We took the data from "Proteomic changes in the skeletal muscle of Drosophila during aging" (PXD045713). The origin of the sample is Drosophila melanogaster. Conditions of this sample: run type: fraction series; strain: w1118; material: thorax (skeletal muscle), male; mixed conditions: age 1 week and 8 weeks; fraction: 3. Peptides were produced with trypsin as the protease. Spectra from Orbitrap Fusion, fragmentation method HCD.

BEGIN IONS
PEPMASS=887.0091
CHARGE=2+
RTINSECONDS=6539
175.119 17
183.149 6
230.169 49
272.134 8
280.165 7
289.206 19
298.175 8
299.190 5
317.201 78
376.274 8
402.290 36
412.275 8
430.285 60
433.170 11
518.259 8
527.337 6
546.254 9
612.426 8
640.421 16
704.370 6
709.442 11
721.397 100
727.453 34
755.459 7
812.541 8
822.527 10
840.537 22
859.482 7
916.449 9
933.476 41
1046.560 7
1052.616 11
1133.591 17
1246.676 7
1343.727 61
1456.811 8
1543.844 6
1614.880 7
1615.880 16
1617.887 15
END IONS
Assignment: [+229.1629]-SLPISIPDYGIVNR (prob. 0.99)
Modifications: a TMT 6/10/11-plex tag on the N-terminus | Elemental formula: C78[13C]4H134N19[15N]O23 | Calculated mass: 1772.0035 Da | Mass error: +0.1 ppm | Share of listed intensity explained: 89% | Backbone bonds with an ion: 8 of 13 | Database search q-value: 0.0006 | Precursor neutral mass: 1772.004 Da
Fragment ions:
* 175.119 = y1
* 230.169 = tag ion
* 272.134 = y2-17
* 280.165 = PIS-18 internal
* 289.206 = a1
* 298.175 = PIS internal
* 317.201 = b1
* 402.290 = a2
* 412.275 = b2-18
* 430.285 = b2
* 433.170 = PDYG internal
* 527.337 = b3
* 546.254 = PDYGI internal
* 612.426 = a4
* 640.421 = b4
* 704.370 = y6-17
* 709.442 = b5-18
* 721.397 = y6
* 727.453 = b5
* 812.541 = a6
* 822.527 = b6-18
* 840.537 = b6
* 916.449 = y8-17
* 933.476 = y8
* 1046.560 = y9
* 1052.616 = b8
* 1133.591 = y10
* 1246.676 = y11
* 1343.727 = y12
* 1456.811 = y13